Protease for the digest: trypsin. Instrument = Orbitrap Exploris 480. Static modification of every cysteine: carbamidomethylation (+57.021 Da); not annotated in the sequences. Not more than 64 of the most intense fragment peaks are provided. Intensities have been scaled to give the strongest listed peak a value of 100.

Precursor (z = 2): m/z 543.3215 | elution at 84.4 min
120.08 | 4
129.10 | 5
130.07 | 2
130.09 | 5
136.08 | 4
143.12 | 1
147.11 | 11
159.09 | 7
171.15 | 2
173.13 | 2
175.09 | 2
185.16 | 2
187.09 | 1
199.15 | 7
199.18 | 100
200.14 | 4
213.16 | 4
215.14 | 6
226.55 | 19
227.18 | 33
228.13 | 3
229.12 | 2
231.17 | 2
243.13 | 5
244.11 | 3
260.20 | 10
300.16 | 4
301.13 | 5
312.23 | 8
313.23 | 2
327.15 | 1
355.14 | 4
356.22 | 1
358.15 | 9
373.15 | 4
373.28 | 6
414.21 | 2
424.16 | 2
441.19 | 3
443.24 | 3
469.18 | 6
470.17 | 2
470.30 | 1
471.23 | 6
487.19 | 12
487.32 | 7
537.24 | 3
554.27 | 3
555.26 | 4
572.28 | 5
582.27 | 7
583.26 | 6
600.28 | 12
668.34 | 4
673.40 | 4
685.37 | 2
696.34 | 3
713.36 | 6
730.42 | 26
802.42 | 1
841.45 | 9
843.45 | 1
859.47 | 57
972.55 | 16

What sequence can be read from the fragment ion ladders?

Precursor neutral mass is 1084.628 Da (m/z 543.3215, charge state 2+).

y series read C-terminus first; origin at water plus a proton (19.018):
y1 147.11: +128.09 = K
y2 260.20: +113.09 = L/I
y3 373.28: +113.08 = L/I
y4 487.32: +114.04 = N
y5 673.40: +186.08 = W
y6 730.42: +57.02 = G
y7 859.47: +129.05 = E
y8 972.55: +113.08 = L/I
Interval from the last y ion to the full peptide (MH+): 113.09 = L/I

Here is the b series, read from the N-terminus and starting from a proton (1.007):
b2 227.18: +226.17 = perhaps L/I + L/I
b3 356.22: +129.04 = E
b(n) 713.36: +357.14 = a gap, left open
Interval from the last b ion to the full peptide (MH+ less H2O): 354.27 = a gap, left open

The sequence assigned to this spectrum is LLEGWNILK, and its computed mass is 1084.628 Da. The masses do not tell L from I, so that choice is not read from the ladders.

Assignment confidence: 99%
Marked peaks: 129.10 = y_1-H2O, 130.09 = y_1-NH3, 147.11 = y_1, 159.09 = imm. W, 199.18 = a_2, 200.14 = NI-CO internal, 215.14 = LE-CO internal, 227.18 = b_2, 228.13 = NI internal, 243.13 = LE internal, 244.11 = GW internal, 260.20 = y_2, 300.16 = LEG internal, 301.13 = WN internal, 355.14 = EGW-H2O internal, 356.22 = b_3, 358.15 = GWN internal, 373.15 = EGW internal, 373.28 = y_3, 470.30 = y_4-NH3, 471.23 = GWNI internal, 487.19 = EGWN internal, 487.32 = y_4, 673.40 = y_5, 685.37 = a_6, 696.34 = b_6-NH3, 713.36 = b_6, 730.42 = y_6, 841.45 = y_7-H2O, 859.47 = y_7, 972.55 = y_8